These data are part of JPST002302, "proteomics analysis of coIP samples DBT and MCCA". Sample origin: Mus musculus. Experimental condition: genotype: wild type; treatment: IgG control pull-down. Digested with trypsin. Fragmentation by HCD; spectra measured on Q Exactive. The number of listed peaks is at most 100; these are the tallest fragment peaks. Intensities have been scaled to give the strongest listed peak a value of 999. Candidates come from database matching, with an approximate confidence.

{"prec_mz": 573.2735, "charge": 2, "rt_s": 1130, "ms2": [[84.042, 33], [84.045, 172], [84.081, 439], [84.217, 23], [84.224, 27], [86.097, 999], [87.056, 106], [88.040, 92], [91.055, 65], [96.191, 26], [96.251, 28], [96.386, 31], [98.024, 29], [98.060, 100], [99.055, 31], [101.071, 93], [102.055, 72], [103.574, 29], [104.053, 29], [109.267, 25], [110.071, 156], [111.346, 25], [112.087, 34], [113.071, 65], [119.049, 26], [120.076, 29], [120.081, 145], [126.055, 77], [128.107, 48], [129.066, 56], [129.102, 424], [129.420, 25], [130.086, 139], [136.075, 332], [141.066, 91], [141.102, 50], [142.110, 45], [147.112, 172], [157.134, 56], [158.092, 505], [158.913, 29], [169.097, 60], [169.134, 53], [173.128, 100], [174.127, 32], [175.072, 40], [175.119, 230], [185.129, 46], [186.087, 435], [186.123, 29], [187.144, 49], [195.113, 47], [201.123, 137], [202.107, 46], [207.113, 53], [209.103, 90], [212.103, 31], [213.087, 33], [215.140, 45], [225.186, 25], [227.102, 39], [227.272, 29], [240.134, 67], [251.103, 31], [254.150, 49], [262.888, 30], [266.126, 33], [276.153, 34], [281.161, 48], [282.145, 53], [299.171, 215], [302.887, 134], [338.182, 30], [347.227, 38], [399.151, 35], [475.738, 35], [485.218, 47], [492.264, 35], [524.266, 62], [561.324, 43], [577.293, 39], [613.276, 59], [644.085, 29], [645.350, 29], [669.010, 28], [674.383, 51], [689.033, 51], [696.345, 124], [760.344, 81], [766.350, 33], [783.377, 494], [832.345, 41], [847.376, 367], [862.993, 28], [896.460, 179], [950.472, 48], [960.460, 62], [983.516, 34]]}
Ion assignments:
y1+ +R: 175.119
y2+ +Y: 338.182
y3+ +M[+15.9949]: 485.218
y4+ +Q: 613.276
y5+ +F: 760.344
y6+ +S: 847.376
y7+ +I: 960.460
b2+ +NA: 186.087
b3+ +I: 299.171
y5-CH4SO+: 696.345
y6-CH4SO+: 783.377
y7-CH4SO+: 896.460
b3-H2O+: 281.161
b3-NH3+: 282.145
a1+: 87.056
a2+: 158.092
imm(Q-NH3): 84.045
imm(L/I): 86.097
imm(Q): 101.071
imm(M): 104.053
imm(R-NH3): 112.087
imm(F): 120.081
imm(Y): 136.075
Proposed sequence: NAISFQM[+15.9949]YR
Match probability: 99%
Chemical formula: C50H76N14O15S
Calculated mass: 1144.5335 Da
Mass error: -0.9 ppm
Intensity explained: 51%
Cleavages seen: 7 of 8
From protein: Enoyl-CoA delta isomerase 2 (Eci2, Q9WUR2)
Position in protein: 160-168
Neutral mass: 1144.532 Da
Order not fixed by the main ion series: N1-A2